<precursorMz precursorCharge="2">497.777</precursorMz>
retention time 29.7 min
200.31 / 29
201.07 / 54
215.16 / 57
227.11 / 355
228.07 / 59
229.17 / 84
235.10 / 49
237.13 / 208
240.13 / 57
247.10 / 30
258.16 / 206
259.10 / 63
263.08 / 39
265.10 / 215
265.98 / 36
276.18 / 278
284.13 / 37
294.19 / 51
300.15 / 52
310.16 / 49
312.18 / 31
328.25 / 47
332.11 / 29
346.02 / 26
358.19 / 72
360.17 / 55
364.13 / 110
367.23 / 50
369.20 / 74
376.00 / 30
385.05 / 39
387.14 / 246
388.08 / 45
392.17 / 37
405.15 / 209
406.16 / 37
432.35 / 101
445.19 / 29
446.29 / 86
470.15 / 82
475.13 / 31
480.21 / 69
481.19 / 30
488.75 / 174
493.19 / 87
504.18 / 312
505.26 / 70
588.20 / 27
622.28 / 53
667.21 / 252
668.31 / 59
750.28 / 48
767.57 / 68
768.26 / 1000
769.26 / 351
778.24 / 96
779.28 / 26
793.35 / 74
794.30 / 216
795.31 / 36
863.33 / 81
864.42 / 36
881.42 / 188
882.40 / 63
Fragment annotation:
| m/z | ion |
|---|---|
| 276.18 | y2 +EK |
| 405.15 | y3 +E |
| 504.18 | y4 +V |
| 667.21 | y5 +Y |
| 768.26 | y6 +T |
| 881.42 | y7 +L |
| 227.11 | b2 +LL |
| 328.25 | b3 +T |
| 258.16 | y2-18 |
| 387.14 | y3-18 |
| 750.28 | y6-18 |
| 863.33 | y7-18 |
| 432.35 | y7-18^2 |
| 310.16 | b3-18 |
| 300.15 | a3 |
| 488.75 | prec-18^2 |
| 406.16 | y3 M+1 |
| 505.26 | y4 M+1 |
| 668.31 | y5 M+1 |
| 769.26 | y6 M+1 |
| 882.40 | y7 M+1 |
Rank 1: LLTYVEEK (99%)
Modifications: none; Chemical formula: C46H75N9O15; Monoisotopic mass: 993.5383 Da; Cleavages seen: 6 of 7; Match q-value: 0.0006; Protein: S-alkylcysteine N-acetyltransferase (snaA, O34350); Protein's organism: Bacillus subtilis; Observed mass: 993.539 Da; Residues whose order the peaks leave open: E7-K8

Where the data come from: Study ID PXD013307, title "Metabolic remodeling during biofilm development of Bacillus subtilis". Organism(s): Bacillus subtilis subsp. subtilis NCIB 3610 = ATCC 6051 = DSM 10. Experimental condition: strain: NCIB 3610; material: pellicle biofilm cells; time: 32 h. The proteins had been digested by trypsin. Precursors were fragmented using HCD. Fragment masses are of low resolution, good to about 0.5 m/z.